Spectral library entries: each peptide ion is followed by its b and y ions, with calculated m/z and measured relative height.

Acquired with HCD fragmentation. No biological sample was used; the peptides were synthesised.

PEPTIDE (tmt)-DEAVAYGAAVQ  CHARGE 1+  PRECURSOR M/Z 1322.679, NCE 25
246.145 20 y2
317.182 10 y3
345.197 80 b1
445.241 10 y5
474.240 120 b2
545.277 220 b3
608.304 50 y6
644.345 649 b4
679.341 40 y7
715.382 769 b5
778.409 10 y8
878.446 709 b6
935.467 310 b7
978.489 50 y10
1006.504 579 b8
1077.541 819 b9
1176.610 999 b10

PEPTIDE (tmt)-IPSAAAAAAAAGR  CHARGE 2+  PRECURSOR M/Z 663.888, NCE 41
175.119 170 y1
232.140 40 y2
303.178 50 y3
343.254 689 b1
374.215 60 y4
440.307 10 b2
445.252 60 y5
516.289 70 y6
527.339 20 b3
587.326 60 y7
598.376 50 b4
658.363 70 y8
669.413 90 b5
729.400 80 y9
740.450 60 b6
800.437 60 y10
811.488 40 b7
882.525 30 b8
887.469 80 y11
953.562 20 b9
984.522 999 y12
1152.657 10 b12

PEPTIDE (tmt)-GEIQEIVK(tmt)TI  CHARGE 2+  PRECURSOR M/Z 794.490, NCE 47
287.192 240 b1
416.234 999 b2
529.318 350 b3
590.407 160 y3
657.377 539 b4
678.419 10 b8++
689.476 100 y4
786.419 779 b5
802.560 40 y5
899.504 200 b6
931.603 20 y6
998.572 70 b7
1059.661 10 y7

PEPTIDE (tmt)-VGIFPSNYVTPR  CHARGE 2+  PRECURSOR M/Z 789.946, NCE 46
175.119 370 y1
272.172 350 y2
329.239 430 b1
373.219 60 y3
386.260 999 b2
472.288 50 y4
499.344 779 b3
635.351 40 y5
646.413 649 b4
749.394 30 y6
830.497 80 b6
836.426 30 y7
933.479 90 y8
944.540 180 b7
1080.547 50 y9
1107.604 20 b8
1250.653 30 y11
1404.772 20 b11

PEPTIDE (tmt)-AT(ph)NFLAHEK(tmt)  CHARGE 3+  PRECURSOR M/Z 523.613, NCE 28
301.207 10 b1
321.692 999 y3++
357.211 400 y4++
376.276 310 y1
413.753 190 y5++
482.221 70 b2
487.287 60 y6++
505.318 689 y2
532.760 200 b7++
544.309 240 y7++
596.264 80 b3
597.281 120 b8++
642.377 330 y3
713.414 220 y4
743.333 320 b4
826.498 20 y5
856.417 110 b5
927.454 180 b6

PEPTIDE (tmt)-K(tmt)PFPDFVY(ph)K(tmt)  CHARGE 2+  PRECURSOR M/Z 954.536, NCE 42
376.276 320 y1
522.318 160 b5++
539.265 10 y6++
587.428 999 b1
595.852 50 b6++
619.305 270 y2
645.387 10 b7++
684.481 50 b2
718.374 100 y3
831.549 120 b3
865.442 220 y4
980.469 30 y5
1043.629 140 b5
1077.522 180 y6
1190.697 20 b6
1289.766 10 b7
1321.643 70 y8

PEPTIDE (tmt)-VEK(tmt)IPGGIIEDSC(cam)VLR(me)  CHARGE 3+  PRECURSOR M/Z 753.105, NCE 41
189.135 999 y1
329.239 310 b1
401.287 60 y3
408.273 709 b3++
458.281 430 b2
464.815 440 b4++
541.852 140 b6++
570.363 490 b7++
626.905 519 b8++
648.350 759 y5
683.447 230 b9++
747.968 110 b10++
763.377 220 y6
805.482 230 b11++
815.539 210 b3
848.998 60 b12++
892.419 140 y7
928.623 110 b4
1005.503 210 y8
1118.587 50 y9
1175.609 70 y10
1232.630 80 y11
1329.683 619 y12
1442.767 60 y13

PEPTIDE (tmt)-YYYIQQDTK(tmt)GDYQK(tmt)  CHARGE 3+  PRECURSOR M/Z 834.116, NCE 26
376.276 120 y1
393.234 150 b1
504.334 40 y2
556.297 90 b2
598.856 40 y6++
649.379 879 y7++
667.398 300 y3
706.893 90 y8++
719.360 70 b3
770.922 60 y9++
782.425 50 y4
831.451 140 b9++
834.951 999 y10++
839.446 80 y5
859.961 40 b10++
891.494 80 y11++
917.475 380 b11++
960.503 30 b5
973.025 80 y12++
999.006 20 b12++
1054.557 90 y13++
1063.036 30 b13++
1088.561 10 b6
1203.588 110 b7

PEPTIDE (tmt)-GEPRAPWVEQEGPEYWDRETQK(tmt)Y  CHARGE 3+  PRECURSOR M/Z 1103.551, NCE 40
287.192 230 b1
335.198 80 b4++
370.716 50 b5++
416.234 999 b2
419.243 50 b6++
512.282 120 b7++
513.287 60 b3
527.298 869 y6++
539.339 310 y2
561.817 50 b8++
626.338 210 b9++
667.398 170 y3
669.388 330 b4
677.851 80 y8++
690.367 220 b10++
740.425 140 b5
754.888 180 b11++
759.383 250 y9++
768.445 310 y4
783.399 150 b12++
896.447 350 b14++
897.488 330 y5
900.941 250 y12++
1023.557 70 b7
1053.589 150 y6
1122.626 90 b8
1168.616 70 y7
1251.668 130 b9

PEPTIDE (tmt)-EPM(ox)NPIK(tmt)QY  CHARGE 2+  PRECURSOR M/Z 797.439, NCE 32
182.081 10 y1
310.140 20 y2
359.213 999 b1
439.271 20 y5++
456.266 40 b2
496.292 10 y6++
603.301 30 b3
618.336 160 y8++
642.873 170 b7++
667.398 280 y3
706.902 150 b8++
717.344 110 b4
780.482 40 y4
877.534 549 y5
927.481 50 b6
991.577 240 y6
1235.666 320 y8